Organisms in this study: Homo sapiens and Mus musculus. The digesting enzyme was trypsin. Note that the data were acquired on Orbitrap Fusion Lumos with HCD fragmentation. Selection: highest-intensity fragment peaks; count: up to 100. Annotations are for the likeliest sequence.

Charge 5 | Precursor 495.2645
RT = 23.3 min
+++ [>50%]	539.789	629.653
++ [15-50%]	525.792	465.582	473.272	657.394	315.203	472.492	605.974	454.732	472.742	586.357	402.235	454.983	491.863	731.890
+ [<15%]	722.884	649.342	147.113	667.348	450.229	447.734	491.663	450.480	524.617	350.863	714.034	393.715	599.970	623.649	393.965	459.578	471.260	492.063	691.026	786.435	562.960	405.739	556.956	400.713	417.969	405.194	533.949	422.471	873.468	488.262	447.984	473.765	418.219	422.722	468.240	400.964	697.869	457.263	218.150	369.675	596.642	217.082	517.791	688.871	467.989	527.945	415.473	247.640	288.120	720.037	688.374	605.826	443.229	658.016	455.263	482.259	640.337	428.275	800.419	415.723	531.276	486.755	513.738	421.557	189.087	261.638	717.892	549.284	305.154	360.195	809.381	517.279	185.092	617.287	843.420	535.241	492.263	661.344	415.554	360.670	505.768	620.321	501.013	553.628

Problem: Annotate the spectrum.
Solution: 147.113: y1; 218.150: y2; 315.203: y3; 402.235: y4; 473.272: y5; 586.357: y6; 657.394: y7; 786.435: y8; 873.468: y9; 505.768: y10++; 549.284: y11++; 605.826: y12++; 649.342: y13++; 697.869: y14++; 465.582: y14+++; 405.739: b6++; 471.260: b7++; 539.789: b8++; 360.195: b8+++; 421.557: b10+++; 688.374: b11++; 731.890: b12++; 488.262: b12+++; 800.419: b13++; 533.949: b13+++; 562.960: b14+++; 605.974: b15+++; 629.653: b16+++; 667.348: b17+++; 691.026: b18+++; 720.037: b19+++; 455.263: y5-H2O; 640.337: y13-H2O++; 531.276: b8-NH3++; 722.884: b12-H2O++; 491.663: precursor-H2O^5; 491.863: precursor-NH3^5; 185.092: PS internal; 189.087: SE-CO internal; 217.082: SE internal; 288.120: SEA internal; 492.063: precursor-NH3^5 13C; 492.263: precursor-NH3^5 13C2; 688.871: b11++ 13C

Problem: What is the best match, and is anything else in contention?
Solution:
1. RLQQQRMHPSLSHSEALASPAK: 0.99

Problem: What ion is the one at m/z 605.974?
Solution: What appears at m/z 605.974 is b15+++, namely the first 15 residues (RLQQQRMHPSLSHSE), charge 3+.

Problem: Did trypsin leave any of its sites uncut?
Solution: Count: 2. Location: after R1 and R6.

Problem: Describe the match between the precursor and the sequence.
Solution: Theoretical m/z 495.2636; mass error +1.8 ppm.

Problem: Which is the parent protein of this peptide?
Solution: Rapamycin-insensitive companion of mTOR (RICTOR, Q6R327, Homo sapiens), residues 1335 to 1356 (not unique: other genes encoding it, 1).